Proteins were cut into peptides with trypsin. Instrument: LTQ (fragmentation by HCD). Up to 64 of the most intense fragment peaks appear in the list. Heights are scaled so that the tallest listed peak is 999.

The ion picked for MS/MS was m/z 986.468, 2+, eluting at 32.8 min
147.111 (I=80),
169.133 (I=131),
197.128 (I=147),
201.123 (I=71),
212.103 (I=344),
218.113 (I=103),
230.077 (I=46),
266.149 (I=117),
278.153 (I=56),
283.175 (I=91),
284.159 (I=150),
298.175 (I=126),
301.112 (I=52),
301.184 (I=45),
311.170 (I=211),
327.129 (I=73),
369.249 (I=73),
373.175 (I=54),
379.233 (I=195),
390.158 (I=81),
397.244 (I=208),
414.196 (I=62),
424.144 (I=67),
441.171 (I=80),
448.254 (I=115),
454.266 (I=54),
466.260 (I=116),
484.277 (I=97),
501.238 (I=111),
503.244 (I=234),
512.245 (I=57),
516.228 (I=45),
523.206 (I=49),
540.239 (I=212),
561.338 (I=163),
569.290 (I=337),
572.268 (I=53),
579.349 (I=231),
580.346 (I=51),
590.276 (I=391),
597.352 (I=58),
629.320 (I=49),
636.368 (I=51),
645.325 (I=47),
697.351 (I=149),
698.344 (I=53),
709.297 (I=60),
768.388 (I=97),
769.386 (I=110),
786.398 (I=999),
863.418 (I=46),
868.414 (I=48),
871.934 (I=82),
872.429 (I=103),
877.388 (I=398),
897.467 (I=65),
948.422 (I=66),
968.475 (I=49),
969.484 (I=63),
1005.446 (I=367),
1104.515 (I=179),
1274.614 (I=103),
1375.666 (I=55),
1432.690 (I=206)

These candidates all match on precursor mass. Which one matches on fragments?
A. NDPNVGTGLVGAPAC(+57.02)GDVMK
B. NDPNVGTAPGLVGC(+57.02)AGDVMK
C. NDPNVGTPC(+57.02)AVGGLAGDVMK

A; NDPNVGTGLVGAPAC(+57.02)GDVMK. Matched b and y ions per candidate: 16 for A, 10 for B and 10 for C.

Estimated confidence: 0.99
Ion assignments: 147.11 y1; 230.08 b2; 278.15 y2; 311.17 int PNV; 327.13 b3; 424.14 b4-NH3; 441.17 b4; 512.25 a5; 540.24 b5; 709.30 y6; 863.42 y18-NH3++; 868.41 b9; 871.93 y18++; 872.43 y18++ M+1; 877.39 y8; 948.42 y9; 1005.45 y10; 1104.52 y11; 1274.61 y13; 1375.67 y14; 1432.69 y15